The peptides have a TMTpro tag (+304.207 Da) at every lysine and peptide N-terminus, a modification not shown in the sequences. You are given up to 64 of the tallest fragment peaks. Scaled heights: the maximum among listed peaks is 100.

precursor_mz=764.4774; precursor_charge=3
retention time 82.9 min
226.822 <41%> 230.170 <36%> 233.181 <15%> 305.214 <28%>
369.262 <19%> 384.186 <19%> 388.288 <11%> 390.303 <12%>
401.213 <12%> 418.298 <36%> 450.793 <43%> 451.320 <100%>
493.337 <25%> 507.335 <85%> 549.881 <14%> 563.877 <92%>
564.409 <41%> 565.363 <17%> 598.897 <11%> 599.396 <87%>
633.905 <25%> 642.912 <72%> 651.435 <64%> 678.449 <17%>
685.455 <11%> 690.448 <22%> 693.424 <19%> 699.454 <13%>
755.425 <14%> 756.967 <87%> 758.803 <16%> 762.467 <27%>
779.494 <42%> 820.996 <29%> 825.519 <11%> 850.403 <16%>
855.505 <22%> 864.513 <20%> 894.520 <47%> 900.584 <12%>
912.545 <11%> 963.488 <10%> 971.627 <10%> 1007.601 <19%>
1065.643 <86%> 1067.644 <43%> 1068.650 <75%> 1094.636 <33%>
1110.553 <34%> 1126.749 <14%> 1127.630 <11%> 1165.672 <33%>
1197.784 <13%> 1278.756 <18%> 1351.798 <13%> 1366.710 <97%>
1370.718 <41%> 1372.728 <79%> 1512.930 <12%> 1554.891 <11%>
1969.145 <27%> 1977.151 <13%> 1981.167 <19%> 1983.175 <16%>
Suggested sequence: KYLLASLDQSLK - leaning, 75% or KYLIASLDQSLK - doubtful, 25%
Leucine and isoleucine cannot be told apart here.
Measured neutral mass: 2290.410 Da
Peak labels, taking the likeliest candidate: y1 at 451.320, b4^2+ at 563.877, b8^2+ at 756.967, b5^2+ at 599.396, b3^2+ at 507.335, b6^2+ at 642.912, y3 at 651.435, y5 at 894.520, b2^2+ at 450.793, y4 at 779.494, y2 at 564.409, y8 at 1165.672, y7 at 1094.636, b9^2+ at 820.996, cleaved tag at 305.214, y4-NH3 at 762.467, b6-H2O^2+ at 633.905, b10-H2O^2+ at 855.505, b7-H2O^2+ at 690.448, b10^2+ at 864.513, y6 at 1007.601, b1^2+ at 369.262, y9 at 1278.756, prec-NH3^3+ at 758.803, b4 at 1126.749, b7^2+ at 699.454, b5 at 1197.784, b8 at 1512.930, b2 at 900.584, b11-NH3^2+ at 912.545, y11 at 1554.891
Another precursor seems to contribute: LFIFSSQPER (2+), giving y3 at 401.213, b2 at 565.363, b3 at 678.449, b4 at 825.519, y7 at 850.403, y8 at 963.488, y9 at 1110.553

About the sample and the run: Protease for the digest: trypsin. Instrument for these spectra: Orbitrap Fusion Lumos.